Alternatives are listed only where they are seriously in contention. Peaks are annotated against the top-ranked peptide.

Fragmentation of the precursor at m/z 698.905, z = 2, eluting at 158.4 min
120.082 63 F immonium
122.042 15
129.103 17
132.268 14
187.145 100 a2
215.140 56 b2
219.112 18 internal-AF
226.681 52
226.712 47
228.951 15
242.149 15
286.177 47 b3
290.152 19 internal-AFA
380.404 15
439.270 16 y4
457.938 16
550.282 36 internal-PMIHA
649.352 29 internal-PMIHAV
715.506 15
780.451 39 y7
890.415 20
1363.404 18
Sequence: TLAFAIPMIHAVL
Match probability: 0.80
Close rivals: none of these, 0.20
Measured neutral mass: 1395.795 Da

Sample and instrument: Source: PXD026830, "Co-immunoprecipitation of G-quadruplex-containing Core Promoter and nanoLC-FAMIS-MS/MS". Biological source: Homo sapiens. Recorded for this sample: strain: HEK293T; material: nuclear extract; extract: pull-down with biotinylated G4-containing core promoter DNA; treatment: vehicle (DMSO). The enzyme used for digestion was trypsin. Instrument used: Orbitrap Exploris 480. Fragmentation used: HCD.